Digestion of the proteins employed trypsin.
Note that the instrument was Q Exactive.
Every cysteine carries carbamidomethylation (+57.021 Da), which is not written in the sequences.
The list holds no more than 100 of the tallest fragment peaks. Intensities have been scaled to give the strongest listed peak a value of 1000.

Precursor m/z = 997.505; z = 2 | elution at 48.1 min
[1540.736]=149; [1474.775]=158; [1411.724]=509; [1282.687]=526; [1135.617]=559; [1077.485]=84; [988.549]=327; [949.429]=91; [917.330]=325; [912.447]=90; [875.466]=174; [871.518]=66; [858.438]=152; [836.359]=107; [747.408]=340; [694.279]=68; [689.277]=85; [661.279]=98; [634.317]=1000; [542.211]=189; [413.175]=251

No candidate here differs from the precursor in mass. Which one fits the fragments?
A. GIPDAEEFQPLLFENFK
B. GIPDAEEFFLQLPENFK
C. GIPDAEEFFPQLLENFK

Candidate B, GIPDAEEFFLQLPENFK. Matched b and y ions stand at 4 for A, 8 for B and 5 for C.

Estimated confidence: 0.99
Assignments:
  542.211 PDAEE internal
  634.317 y5+
  689.277 PDAEEF internal
  747.408 y6+
  858.438 y7-NH3+
  875.466 y7+
  912.447 y15++
  988.549 y8+
  1135.617 y9+
  1282.687 y10+
  1411.724 y11+